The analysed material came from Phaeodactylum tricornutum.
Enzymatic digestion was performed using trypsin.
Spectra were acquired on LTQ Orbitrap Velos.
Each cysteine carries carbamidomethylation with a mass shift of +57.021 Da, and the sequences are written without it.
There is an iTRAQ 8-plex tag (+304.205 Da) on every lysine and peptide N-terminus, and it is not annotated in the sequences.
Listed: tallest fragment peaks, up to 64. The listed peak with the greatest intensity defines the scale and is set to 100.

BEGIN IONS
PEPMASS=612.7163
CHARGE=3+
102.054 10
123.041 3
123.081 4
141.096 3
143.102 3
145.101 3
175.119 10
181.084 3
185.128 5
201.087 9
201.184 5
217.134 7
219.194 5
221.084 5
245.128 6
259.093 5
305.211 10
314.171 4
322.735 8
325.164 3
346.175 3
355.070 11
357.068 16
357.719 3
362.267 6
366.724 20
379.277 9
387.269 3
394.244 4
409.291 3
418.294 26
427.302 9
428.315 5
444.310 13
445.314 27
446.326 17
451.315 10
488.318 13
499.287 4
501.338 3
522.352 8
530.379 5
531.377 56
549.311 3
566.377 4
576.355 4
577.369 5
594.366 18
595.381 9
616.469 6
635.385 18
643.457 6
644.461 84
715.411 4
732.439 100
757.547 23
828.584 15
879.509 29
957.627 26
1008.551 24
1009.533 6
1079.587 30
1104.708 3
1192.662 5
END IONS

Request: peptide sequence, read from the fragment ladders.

Charge 3+ and m/z 612.7163 put the neutral mass of the precursor at 1835.127 Da.

y series, reading in from the C-terminus, initial value water plus a proton (19.018):
y1 175.119: +156.101 = R
y3 387.269: +212.150 = possibly L/I + V
y4 488.318: +101.049 = T
y5 635.385: +147.067 = F
y6 732.439: +97.054 = P
y7 879.509: +147.070 = F
y8 1008.551: +129.042 = E
y9 1079.587: +71.036 = A
y10 1192.662: +113.075 = L/I
Subtracting the last y ion from MH+: 643.47 = an unread stretch

The b series is read from the N-terminus and starts from a proton (1.007):
b1 418.294: +417.287 = L/I with the terminal +304.21
b2 531.377: +113.083 = L/I
b3 644.461: +113.084 = L/I
b4 757.547: +113.086 = L/I
b5 828.584: +71.037 = A
b6 957.627: +129.043 = E
b7 1104.708: +147.081 = F

From these steps alone: LLLLAEFPFT<212.150>R. Leu and Ile weigh the same, so both are written L.

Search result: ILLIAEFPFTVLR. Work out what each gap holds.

212.150 Da is VL, whose residues add up to 212.152.
The peptide's calculated mass is 1835.123 Da.

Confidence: 99%
Fragment matches:
| m/z | ion |
|---|---|
| 175.119 | y1 |
| 387.269 | y3 |
| 488.318 | y4 |
| 635.385 | y5 |
| 732.439 | y6 |
| 366.724 | y6(2+) |
| 879.509 | y7 |
| 1008.551 | y8 |
| 1079.587 | y9 |
| 1192.662 | y10 |
| 418.294 | b1 |
| 531.377 | b2 |
| 644.461 | b3 |
| 757.547 | b4 |
| 828.584 | b5 |
| 957.627 | b6 |
| 1104.708 | b7 |
| 715.411 | y6-NH3 |
| 357.719 | y6-H2O(2+) |
| 616.469 | a3 |
| 185.128 | internal IA |
| 201.087 | internal AE |
| 217.134 | internal FP-CO |
| 245.128 | internal FP |
| 314.171 | internal IAE |
| 346.175 | internal PFT |
| 102.054 | Imm-E |
| 305.211 | cleaved tag |